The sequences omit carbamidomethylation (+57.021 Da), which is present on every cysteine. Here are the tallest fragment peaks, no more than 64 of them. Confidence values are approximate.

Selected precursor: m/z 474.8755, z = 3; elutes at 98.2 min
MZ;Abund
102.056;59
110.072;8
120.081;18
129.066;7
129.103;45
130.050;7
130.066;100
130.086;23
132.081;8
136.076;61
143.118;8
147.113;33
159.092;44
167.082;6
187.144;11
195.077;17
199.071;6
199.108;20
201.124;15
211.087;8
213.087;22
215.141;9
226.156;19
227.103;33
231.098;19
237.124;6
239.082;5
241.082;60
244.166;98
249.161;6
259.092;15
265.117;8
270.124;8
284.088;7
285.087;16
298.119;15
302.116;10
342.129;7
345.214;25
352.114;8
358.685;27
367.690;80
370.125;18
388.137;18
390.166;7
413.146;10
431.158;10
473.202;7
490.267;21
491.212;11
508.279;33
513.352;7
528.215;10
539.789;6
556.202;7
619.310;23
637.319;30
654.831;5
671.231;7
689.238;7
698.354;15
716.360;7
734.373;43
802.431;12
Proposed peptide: EEEWDPEYTPK
Posterior probability: 99%
Could also be: none
Modifications: none; Chemical formula: C64H87N13O24; Intensity explained: 73%; Bonds covered: 8 of 10
What each peak is:
- y2, 244.166
- y6(2+), 367.690
- imm Y, 136.076
- b2-H2O, 241.082
- a1, 102.056
- y1-H2O, 129.103
- imm W, 159.092
- y6, 734.373
- y1, 147.113
- y4, 508.279
- internal PE, 227.103
- y5, 637.319
- y6-H2O(2+), 358.685
- y3, 345.214
- y5-H2O, 619.310
- y1-NH3, 130.086
- internal DP, 213.087
- y4-H2O, 490.267
- internal TP, 199.108
- y2-H2O, 226.156
- a2, 231.098
- b3-H2O, 370.125
- b3, 388.137
- b2, 259.092
- internal PEYT, 491.212
- internal EWD-H2O, 413.146
- internal EWD, 431.158
- internal WD, 302.116
- internal YT, 265.117
- b4-H2O, 556.202
- y6-H2O, 716.360
- internal DPE, 342.129
- b5-H2O, 671.231
- internal PEY, 390.166
- b5, 689.238
- internal YT-CO, 237.124

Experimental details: The sample was sourced from Homo sapiens. Conditions of this sample: material: colorectal tissue, microdissected cells (FFPE); clinical group: adenoma. Protein digestion was performed with trypsin. Fragmentation was carried out by HCD.